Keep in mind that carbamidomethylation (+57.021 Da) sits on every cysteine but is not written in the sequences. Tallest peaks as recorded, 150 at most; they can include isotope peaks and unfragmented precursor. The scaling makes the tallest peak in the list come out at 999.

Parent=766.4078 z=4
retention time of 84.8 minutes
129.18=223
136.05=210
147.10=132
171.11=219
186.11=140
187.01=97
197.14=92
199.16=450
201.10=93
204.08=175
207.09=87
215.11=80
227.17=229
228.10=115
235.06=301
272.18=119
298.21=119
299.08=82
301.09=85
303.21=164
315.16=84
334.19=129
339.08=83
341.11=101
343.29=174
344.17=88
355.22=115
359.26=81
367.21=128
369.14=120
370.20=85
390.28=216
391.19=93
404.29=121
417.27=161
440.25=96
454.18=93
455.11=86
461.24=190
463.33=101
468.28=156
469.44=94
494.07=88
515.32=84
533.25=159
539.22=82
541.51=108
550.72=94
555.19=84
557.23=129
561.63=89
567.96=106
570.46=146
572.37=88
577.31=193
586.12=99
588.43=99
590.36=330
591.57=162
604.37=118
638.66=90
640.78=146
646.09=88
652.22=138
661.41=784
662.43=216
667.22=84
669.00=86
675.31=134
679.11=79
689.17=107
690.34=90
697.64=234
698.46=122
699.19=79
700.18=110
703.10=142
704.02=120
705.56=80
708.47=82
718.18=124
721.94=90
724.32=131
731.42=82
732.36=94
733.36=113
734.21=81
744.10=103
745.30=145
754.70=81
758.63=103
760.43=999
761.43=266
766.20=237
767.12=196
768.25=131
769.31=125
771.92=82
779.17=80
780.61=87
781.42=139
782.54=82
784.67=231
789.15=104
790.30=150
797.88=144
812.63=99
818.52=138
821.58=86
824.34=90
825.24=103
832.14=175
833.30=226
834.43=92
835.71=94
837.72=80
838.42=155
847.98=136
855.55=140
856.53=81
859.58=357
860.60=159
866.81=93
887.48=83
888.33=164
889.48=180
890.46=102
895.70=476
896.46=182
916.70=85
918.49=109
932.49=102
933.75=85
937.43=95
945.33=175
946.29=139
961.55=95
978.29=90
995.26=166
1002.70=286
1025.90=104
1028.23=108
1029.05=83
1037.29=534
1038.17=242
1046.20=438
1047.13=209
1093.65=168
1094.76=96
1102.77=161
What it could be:
#1 KILASAIANAENNHNLDVDSLVVAEASVGK (confident)
Modifications: none
Precursor mass error: -0.7 ppm
Matched intensity: 29%
Backbone bonds with an ion: 15 of 29
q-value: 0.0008
Observed mass: 3061.602 Da
Residues the ladder does not order: K1-L3, A4-N15, V18-D19
Interpreted peaks: {"760.43": "y(8)", "661.41": "y(7)", "1037.29": "b(20)-H2O 2+", "895.70": "b(17) 2+", "1046.20": "b(20) 2+", "859.58": "y(9)", "590.36": "y(6)", "1002.70": "b(19) 2+", "761.43": "y(8) isotope", "129.18": "y(1)-H2O", "662.43": "y(7) isotope", "390.28": "y(4)", "461.24": "y(5)", "204.08": "y(2)", "303.21": "y(3)", "1102.77": "b(21) 2+", "860.60": "y(9) isotope", "781.42": "b(15) 2+", "147.10": "y(1)", "355.22": "b(3)", "572.37": "y(6)-H2O", "837.72": "b(16) 2+"}

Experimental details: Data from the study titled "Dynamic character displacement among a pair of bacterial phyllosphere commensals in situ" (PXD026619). Species in the dataset: Rhizobium sp. Leaf68 and Sphingomonas sp. Leaf257. The digestion used trypsin. Spectra from Orbitrap Fusion, fragmentation method HCD. The fragment scans are low resolution (about ±0.5 m/z).